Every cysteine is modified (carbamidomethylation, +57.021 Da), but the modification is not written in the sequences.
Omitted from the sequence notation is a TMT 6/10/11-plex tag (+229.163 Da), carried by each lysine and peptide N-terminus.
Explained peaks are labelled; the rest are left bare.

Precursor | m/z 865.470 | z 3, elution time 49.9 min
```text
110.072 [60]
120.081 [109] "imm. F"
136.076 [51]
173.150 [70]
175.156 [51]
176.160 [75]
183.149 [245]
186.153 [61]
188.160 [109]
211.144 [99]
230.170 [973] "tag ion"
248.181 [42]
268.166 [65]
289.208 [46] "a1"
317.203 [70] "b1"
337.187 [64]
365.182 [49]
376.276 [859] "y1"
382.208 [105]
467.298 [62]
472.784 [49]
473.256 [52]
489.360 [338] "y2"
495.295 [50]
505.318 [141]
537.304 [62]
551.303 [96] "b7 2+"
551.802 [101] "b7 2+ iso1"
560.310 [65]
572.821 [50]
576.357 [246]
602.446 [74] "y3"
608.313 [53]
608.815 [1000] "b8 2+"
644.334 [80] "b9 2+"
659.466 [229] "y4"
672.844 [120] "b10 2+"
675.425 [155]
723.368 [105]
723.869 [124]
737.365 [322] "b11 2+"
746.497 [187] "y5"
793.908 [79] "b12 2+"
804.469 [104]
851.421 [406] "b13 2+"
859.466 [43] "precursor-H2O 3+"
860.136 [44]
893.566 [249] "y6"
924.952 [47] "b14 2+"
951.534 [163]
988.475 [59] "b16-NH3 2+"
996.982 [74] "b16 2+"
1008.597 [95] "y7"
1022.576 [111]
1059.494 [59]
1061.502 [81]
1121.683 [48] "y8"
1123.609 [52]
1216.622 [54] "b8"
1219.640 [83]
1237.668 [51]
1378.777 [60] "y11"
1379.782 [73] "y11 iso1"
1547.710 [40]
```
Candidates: {"SGD(-h2o)GKSEDAGELDFSGLLK": "40%", "SGDGKSED(-h2o)AGELDFSGLLK": "25%", "SGDGKS(-h2o)EDAGELDFSGLLK": "10%", "SGDGKSE(-h2o)DAGELDFSGLLK": "10%"}
Neutral mass: 2593.388 Da

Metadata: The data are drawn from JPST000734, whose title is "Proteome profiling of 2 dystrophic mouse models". Source species: Mus musculus. Recorded for this sample: strain: C57BL/6 background; material: tibialis anterior muscle; health: mixed: healthy and Duchenne muscular dystrophy models; time: 80 weeks of age; multiplexed genotypes: wild type, mdx, mdx52 (3 mice each); fraction: IEF fraction 38. Peptides were produced with trypsin as the protease. Acquisition details: instrument Q Exactive, fragmentation HCD.